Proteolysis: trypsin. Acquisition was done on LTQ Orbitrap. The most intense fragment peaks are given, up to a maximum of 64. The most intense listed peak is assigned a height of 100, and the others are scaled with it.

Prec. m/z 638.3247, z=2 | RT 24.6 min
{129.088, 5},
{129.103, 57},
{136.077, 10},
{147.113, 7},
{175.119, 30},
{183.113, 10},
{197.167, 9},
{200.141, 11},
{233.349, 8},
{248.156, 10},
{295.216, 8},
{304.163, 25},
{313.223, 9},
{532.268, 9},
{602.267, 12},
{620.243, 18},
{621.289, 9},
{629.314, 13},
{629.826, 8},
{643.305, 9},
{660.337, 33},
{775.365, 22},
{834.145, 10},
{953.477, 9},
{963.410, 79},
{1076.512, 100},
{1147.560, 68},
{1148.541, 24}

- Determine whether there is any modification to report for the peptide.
  None.

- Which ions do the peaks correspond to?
  y1 = 175.119; b2-NH3 = 183.113; b2 = 200.141; b3-H2O = 295.216; y2 = 304.163; b3 = 313.223; prec-H2O 2+ = 629.314; y5-NH3 = 643.305; y5 = 660.337; y6 = 775.365; y8 = 963.410; y9 = 1076.512; y10 = 1147.560

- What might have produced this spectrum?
  * KALGMDNIEER - 99%

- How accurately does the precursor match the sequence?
  The calculated m/z comes out at 638.3217, for an error of +4.7 ppm.

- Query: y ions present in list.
  y1, y2, y5, y6, y8, y9 and y10.